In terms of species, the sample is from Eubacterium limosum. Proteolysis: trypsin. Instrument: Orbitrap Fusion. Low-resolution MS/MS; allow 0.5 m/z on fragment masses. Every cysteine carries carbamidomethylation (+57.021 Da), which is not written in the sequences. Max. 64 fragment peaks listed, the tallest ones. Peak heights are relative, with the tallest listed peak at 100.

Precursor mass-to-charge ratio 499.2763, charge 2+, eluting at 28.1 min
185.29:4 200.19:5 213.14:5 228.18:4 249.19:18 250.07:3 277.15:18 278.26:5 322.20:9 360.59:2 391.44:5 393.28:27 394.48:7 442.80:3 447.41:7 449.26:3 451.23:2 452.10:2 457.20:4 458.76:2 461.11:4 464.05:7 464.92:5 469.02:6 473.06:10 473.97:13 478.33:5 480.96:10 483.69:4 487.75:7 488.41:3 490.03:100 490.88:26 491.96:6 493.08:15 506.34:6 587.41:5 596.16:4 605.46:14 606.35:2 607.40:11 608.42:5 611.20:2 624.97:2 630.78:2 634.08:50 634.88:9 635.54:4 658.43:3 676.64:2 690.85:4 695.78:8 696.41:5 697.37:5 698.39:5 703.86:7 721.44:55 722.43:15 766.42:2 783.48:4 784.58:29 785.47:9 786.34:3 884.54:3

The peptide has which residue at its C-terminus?
Arginine (R)

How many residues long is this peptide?
Length: 8 residues.

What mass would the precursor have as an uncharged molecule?
First m/z − 1.00728, then × 2: 996.538 Da.

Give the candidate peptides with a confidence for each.
IYNTLAFR (prob. 99%)

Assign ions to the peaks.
{"a2": 249.19, "b2": 277.15, "y2": 322.20, "y3": 393.28, "y3 isotope": 394.48, "y7^2": 442.80, "p-H2O^2": 490.03, "y4": 506.34, "b5-H2O": 587.41, "b5": 605.46, "b5 isotope": 606.35, "y5": 607.40, "y5 isotope": 608.42, "b6-H2O": 658.43, "y6": 721.44, "y6 isotope": 722.43, "y7": 884.54}

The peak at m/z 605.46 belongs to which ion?
The peak at m/z 605.46 is assigned to b5, which represents the first 5 residues (IYNTL), charge 1+.

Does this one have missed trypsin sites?
No missed cleavages.

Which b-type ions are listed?
b2 and b5.

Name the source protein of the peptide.
Polyphosphate:AMP phosphotransferase (pap, A0ABT5ULC2), residues 219 to 226 (shared; other genes: 2).